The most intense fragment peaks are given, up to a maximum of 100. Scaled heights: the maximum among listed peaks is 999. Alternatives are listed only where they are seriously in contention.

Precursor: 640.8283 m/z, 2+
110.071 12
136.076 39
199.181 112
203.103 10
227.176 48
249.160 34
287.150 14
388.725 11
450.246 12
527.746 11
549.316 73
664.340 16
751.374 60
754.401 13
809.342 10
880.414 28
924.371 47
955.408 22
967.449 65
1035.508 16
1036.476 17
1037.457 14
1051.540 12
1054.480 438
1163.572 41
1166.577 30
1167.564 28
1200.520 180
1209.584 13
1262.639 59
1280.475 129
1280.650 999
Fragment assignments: {"y4": 549.316, "y5": 664.340, "y6": 751.374, "y7": 880.414, "y8": 967.449, "y9": 1054.480, "y9^2+": 527.746, "y10": 1167.564, "b2": 227.176, "b9": 1035.508, "b10": 1163.572, "y9-H2O": 1036.476, "y9-NH3": 1037.457, "a2": 199.181, "precursor": 1280.650}
Top hit: IISSESDFRQV
P(correct): 99%
Calculated mass: 1279.6408 Da; Matched intensity: 75%; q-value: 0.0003; From protein: Tyrosine-protein phosphatase non-receptor type 13 (PTPN13, Q12923); Residues: 421-431; Taxon: Homo sapiens

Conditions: The biological material was derived from Homo sapiens. Sample details: run type: fraction series; strain: SK-N-MC expressing HLA-A*02:01; material: cells; health: Ewing sarcoma; treatment: untreated; extract: HLA class I peptides (bb7.2 immunoprecipitation); fraction: 6. Sample preparation did not include digestion with a protease. Spectra were acquired on Orbitrap Fusion.